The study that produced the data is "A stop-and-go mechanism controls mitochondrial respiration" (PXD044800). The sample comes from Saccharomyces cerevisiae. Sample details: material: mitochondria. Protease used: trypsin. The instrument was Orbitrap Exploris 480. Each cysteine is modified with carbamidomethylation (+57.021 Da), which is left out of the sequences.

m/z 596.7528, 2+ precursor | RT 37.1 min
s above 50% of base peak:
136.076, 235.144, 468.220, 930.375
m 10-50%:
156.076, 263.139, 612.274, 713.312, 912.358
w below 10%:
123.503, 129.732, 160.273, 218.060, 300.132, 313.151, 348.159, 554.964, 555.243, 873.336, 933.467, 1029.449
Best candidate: YVGCTGSPAGSH, 90%
PTMs: only the fixed ones
Formula: C49H73N15O18S
Theoretical neutral mass: 1191.4979 Da
Backbone bonds with an ion: 9 of 11
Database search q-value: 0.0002
Precursor neutral mass: 1191.491 Da
Termini: one end was not made by the enzyme
Peak identities: imm(Y) at 136.076, y1 at 156.076, int. GC at 218.060, a2 at 235.144, b2 at 263.139, y3 at 300.132, int. GSPA at 313.151, y8-H2O²⁺ at 348.159, y5 at 468.220, y6 at 555.243, y7 at 612.274, y8 at 713.312, y9 at 873.336, y10-H2O at 912.358, y10 at 930.375, y11 at 1029.449